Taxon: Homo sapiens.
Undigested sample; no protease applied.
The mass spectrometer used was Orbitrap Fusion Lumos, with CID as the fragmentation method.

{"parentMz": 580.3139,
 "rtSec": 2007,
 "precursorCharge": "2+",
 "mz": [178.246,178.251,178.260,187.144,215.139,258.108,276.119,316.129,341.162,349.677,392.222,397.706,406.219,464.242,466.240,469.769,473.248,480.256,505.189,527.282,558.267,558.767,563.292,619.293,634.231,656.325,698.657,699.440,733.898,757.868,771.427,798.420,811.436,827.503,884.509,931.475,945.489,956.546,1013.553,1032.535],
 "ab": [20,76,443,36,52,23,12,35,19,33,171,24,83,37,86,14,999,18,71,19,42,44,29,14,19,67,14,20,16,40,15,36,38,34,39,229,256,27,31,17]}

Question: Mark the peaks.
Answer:
mz,ion
276.119,y2 +EQ
619.293,y5 +ETI
945.489,y8 +PTK
473.248,y8(2+)
215.139,b2 +TL
771.427,b7
884.509,b8 +I
1013.553,b9 +E
258.108,y2-H2O
464.242,y8-H2O(2+)
187.144,a2

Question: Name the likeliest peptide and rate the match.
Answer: TLPTKETIEQ (confidence 0.99)
Probable second peptide in the scan: KTKEVIQEW/2 at m/z 580.82, with b6 699.440, b7 827.503, b8 956.546, y8 1032.535